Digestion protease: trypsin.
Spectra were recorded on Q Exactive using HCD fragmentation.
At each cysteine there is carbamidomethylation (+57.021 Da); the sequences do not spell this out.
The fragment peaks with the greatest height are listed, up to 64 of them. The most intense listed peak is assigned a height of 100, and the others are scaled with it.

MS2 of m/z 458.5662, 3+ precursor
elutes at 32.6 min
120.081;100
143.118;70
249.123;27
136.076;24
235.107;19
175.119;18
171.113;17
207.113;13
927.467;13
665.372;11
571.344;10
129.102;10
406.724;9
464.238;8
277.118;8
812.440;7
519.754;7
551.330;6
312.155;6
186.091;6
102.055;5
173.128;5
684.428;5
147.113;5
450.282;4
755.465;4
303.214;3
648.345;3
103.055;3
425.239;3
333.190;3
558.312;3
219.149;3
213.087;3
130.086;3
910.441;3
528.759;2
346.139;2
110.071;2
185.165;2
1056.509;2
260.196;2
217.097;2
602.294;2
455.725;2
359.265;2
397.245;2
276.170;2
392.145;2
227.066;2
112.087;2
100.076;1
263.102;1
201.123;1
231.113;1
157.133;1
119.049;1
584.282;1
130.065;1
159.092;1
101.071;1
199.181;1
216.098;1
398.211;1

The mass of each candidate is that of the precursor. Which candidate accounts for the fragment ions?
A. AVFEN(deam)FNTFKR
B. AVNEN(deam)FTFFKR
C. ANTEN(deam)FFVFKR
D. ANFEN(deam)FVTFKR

A

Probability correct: 99%
Peak annotations:
102.055	imm. E
112.087	imm. R-NH3
120.081	imm. F
143.118	a(2)
171.113	b(2)
175.119	y(1)
216.098	int NT
231.113	int TF-H2O
235.107	int N(deam)F-CO
249.123	int TF
263.102	int N(deam)F
276.170	y(4) 2+
277.118	int FE
303.214	y(2)
333.190	y(5) 2+
392.145	int FEN(deam)
398.211	y(6)-NH3 2+
406.724	y(6) 2+
450.282	y(3)
455.725	y(7)-NH3 2+
464.238	y(7) 2+
519.754	y(8)-H2O 2+
528.759	y(8) 2+
551.330	y(4)
602.294	y(9) 2+
648.345	y(5)-NH3
665.372	y(5)
812.440	y(6)
910.441	y(7)-NH3
927.467	y(7)
1056.509	y(8)